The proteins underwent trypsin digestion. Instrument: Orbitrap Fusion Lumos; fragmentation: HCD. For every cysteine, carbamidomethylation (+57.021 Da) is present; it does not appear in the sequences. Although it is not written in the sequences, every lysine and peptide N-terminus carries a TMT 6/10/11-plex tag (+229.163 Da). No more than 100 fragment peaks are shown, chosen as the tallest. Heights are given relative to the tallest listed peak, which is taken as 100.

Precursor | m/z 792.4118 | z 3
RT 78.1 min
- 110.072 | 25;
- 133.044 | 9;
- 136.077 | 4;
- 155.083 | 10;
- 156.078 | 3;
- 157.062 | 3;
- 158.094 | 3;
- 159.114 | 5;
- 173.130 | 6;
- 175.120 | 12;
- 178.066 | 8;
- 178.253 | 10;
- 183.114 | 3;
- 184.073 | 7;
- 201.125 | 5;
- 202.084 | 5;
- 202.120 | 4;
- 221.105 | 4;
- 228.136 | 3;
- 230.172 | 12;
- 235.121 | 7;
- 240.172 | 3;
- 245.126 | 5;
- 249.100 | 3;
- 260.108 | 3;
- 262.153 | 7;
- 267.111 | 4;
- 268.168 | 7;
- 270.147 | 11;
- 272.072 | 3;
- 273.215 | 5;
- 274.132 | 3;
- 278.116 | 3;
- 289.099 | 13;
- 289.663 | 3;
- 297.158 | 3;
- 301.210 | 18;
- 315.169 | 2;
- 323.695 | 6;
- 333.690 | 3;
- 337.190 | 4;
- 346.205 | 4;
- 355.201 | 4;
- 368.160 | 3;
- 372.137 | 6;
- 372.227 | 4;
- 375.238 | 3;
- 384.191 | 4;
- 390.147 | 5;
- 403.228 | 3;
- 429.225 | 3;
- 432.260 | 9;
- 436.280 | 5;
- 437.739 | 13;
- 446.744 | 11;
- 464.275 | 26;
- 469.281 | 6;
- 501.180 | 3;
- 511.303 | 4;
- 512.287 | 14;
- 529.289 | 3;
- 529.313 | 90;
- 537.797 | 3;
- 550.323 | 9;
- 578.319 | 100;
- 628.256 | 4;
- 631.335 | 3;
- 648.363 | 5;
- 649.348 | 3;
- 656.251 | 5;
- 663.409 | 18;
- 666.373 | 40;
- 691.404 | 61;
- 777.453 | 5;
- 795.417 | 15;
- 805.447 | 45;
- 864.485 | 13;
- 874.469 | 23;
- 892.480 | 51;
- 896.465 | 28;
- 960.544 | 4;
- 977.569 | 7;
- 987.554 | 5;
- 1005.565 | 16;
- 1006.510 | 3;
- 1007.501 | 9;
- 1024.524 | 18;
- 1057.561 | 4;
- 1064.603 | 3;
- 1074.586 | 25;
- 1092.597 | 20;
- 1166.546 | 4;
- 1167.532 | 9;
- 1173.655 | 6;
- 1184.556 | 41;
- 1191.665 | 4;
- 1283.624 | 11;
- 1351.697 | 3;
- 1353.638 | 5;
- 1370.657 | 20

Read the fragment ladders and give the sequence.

Precursor (3+) at m/z 792.4118: neutral mass 2374.214 Da.

Reading the y ions from the C-terminus, with water plus a proton (19.018) as the start:
y1 175.120: +156.102 = R
y2 262.153: +87.033 = S
y3 375.238: +113.085 = L/I
y4 432.260: +57.022 = G
y5 529.313: +97.053 = P
y6 666.373: +137.060 = H
y7 795.417: +129.044 = E
y8 896.465: +101.048 = T
y9 1024.524: +128.059 = Q
y10 1184.556: +160.032 = C(+57.02)
y11 1283.624: +99.068 = V
y12 1370.657: +87.033 = S
What is left from the last y ion to MH+: 1004.56 = a gap, not read here

b ladder, starting at 1.007 for a proton, read from the N-terminus:
b1 301.210: +300.203 = A with the terminal +229.16
b2 464.275: +163.065 = Y
b3 578.319: +114.044 = N
b4 691.404: +113.085 = L/I
b5 805.447: +114.043 = N
b6 892.480: +87.033 = S
b7 1005.565: +113.085 = L/I
b8 1092.597: +87.032 = S
b9 1191.665: +99.068 = V
b10 1351.697: +160.032 = C(+57.02)

So the match is AYNINSLSVCQTEHPGISR, and its mass works out to 2374.190 Da. Note that the steps do not separate L from I.

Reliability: very strong
Fragment ions:
Imm-H: 110.07
Imm-C(cam): 133.04
Imm-Y: 136.08
PG internal: 155.08
y1-NH3: 158.09
SL-CO internal: 173.13
y1: 175.12
SL-H2O internal: 183.11
NS-H2O internal: 184.07
SL internal: 201.13
NS internal: 202.08
NI internal: 228.14
intact tag: 230.17
HP internal: 235.12
y2-NH3: 245.13
EH-H2O internal: 249.10
VC internal: 260.11
y2: 262.15
EH internal: 267.11
PGI internal: 268.17
a1: 273.22
YN internal: 278.12
CQ internal: 289.10
INS-H2O internal: 297.16
b1: 301.21
INS internal: 315.17
y6 2+: 333.69
PGIS internal: 355.20
TEH internal: 368.16
CQT-H2O internal: 372.14
y3: 375.24
CQT internal: 390.15
y4: 432.26
a2: 436.28
b2: 464.28
y5-H2O: 511.30
y5-NH3: 512.29
y5: 529.31
a3: 550.32
b3: 578.32
y6-H2O: 648.36
y6-NH3: 649.35
a4: 663.41
y6: 666.37
b4: 691.40
a5: 777.45
y7: 795.42
b5: 805.45
a6: 864.49
b6-H2O: 874.47
b6: 892.48
y8: 896.47
a7: 977.57
b7-H2O: 987.55
b7: 1005.57
y9-H2O: 1006.51
y9-NH3: 1007.50
y9: 1024.52
a8: 1064.60
b8-H2O: 1074.59
b8: 1092.60
y10-H2O: 1166.55
y10-NH3: 1167.53
b9-H2O: 1173.66
y10: 1184.56
b9: 1191.67
y11: 1283.62
b10: 1351.70
y12-NH3: 1353.64
y12: 1370.66